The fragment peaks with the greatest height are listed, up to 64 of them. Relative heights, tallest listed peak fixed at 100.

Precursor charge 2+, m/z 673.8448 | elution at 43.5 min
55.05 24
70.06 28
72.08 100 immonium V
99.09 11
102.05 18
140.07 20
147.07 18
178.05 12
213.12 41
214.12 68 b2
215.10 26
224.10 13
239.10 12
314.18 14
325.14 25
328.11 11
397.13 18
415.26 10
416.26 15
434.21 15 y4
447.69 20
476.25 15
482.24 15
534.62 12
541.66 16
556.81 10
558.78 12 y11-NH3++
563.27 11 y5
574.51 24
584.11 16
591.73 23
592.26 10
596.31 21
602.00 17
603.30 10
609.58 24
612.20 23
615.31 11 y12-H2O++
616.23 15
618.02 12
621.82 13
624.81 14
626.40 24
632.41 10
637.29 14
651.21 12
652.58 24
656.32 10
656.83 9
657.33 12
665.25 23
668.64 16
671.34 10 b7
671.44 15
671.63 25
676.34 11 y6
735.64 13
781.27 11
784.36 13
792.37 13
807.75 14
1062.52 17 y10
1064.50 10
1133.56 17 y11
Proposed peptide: VNAGTLDIEASEK
Estimated confidence: 90%
Intensity explained: 23%
Bonds covered: 5 of 12
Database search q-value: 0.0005
Residues whose order the peaks leave open: V1-N2, G4-D7, A10-K13

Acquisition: This one is from Haloferax mediterranei ATCC 33500. Experimental condition: strain: R-4 (ATCC 33500); material: membrane fraction (detergent micelles); genotype: wild type; treatment: anaerobic with 50 mM nitrate (denitrifying); time: 6 days anaerobic incubation; medium: 20% salt water with 0.5% yeast extract; extract: Triton X-100 solubilised membrane proteins; method: reversed-phase peptide LC, positive ESI QTOF, Auto MS/MS. Digestion was done with trypsin. Fragmentation type: CID.